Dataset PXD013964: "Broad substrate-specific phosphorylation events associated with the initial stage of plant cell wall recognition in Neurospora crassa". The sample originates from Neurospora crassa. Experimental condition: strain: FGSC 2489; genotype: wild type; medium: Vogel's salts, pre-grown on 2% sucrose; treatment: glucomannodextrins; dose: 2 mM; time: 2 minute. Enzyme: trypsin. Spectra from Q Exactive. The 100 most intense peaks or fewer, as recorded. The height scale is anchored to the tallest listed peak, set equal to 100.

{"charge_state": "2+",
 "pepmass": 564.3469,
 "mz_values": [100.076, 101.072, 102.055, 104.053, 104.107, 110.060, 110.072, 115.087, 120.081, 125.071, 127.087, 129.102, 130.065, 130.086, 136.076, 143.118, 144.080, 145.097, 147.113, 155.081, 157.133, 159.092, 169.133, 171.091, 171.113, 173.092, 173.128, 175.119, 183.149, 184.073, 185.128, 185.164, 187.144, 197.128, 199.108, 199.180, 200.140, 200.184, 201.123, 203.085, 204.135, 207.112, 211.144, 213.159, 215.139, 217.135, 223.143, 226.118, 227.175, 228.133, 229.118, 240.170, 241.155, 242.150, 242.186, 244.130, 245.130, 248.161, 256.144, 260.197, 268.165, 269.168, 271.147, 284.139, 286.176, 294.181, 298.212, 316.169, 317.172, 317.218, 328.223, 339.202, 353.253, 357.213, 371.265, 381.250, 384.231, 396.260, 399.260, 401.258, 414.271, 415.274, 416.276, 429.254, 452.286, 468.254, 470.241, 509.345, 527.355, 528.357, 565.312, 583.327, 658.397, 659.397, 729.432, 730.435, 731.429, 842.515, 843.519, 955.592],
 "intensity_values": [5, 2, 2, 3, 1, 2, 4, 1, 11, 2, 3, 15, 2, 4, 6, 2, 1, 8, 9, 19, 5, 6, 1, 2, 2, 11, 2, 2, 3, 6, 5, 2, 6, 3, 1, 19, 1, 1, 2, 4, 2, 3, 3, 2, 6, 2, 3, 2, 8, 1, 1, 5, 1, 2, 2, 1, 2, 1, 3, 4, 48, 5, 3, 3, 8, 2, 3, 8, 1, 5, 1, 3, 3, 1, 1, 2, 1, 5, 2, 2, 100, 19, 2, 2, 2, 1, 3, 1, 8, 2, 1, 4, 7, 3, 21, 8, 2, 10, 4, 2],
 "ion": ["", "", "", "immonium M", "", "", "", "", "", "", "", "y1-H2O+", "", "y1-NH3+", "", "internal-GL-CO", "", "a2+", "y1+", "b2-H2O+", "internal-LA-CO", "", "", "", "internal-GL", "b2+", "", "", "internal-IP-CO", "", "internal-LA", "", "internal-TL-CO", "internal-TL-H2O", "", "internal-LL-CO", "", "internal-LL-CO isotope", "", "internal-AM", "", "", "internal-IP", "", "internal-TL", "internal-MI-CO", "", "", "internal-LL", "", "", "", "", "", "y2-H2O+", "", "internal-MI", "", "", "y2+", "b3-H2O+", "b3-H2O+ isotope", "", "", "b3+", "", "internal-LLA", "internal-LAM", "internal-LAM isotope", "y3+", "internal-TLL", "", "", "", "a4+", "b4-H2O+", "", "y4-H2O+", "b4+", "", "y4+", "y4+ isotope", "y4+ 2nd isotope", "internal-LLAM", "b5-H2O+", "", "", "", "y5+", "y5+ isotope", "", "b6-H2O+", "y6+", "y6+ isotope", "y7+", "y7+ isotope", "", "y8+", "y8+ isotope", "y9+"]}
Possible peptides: {"ATLLAMIPGLK": 0.99}
Chemical formula: C52H94N12O13S
Precursor mass error: +0.7 ppm
Source protein: Leucine--tRNA ligase, cytoplasmic (leu-6, P10857)
Position in protein: 1061-1071
Species: Neurospora crassa